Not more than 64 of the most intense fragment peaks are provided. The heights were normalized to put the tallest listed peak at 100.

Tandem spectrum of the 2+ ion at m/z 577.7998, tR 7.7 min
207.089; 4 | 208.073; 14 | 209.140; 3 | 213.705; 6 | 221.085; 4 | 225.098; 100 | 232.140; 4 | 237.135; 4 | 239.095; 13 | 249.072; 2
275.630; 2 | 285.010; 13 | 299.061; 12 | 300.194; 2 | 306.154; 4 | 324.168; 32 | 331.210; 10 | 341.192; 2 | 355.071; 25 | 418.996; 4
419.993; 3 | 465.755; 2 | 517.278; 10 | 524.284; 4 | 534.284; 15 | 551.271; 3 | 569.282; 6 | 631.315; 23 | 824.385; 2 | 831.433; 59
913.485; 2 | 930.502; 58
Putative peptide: SHVK[+72.0211]NGEVGR (confidence 0.75)
Precursor neutral mass: 1153.585 Da
Fragment ions: 207.09 [b2-H2O], 209.14 [HV-CO internal], 225.10 [b2], 232.14 [y2], 237.14 [HV internal], 300.19 [VK[+72.0211] internal], 306.15 [b3-H2O], 324.17 [b3], 331.21 [y3], 465.76 [y8^2], 517.28 [y5], 524.28 [b4], 534.28 [y9^2], 569.28 [p-NH3^2], 631.32 [y6], 824.39 [b7], 831.43 [y7], 930.50 [y8]

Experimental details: The sample comes from Homo sapiens. Recorded for this sample: strain: HepG2; material: cells; health: hepatoblastoma; genotype: SIRT1 knockout; extract: lysine lactylation peptide enrichment (pan anti-Kla). The proteins underwent trypsin digestion. Fragmentation was carried out by HCD, with Q Exactive HF as the instrument.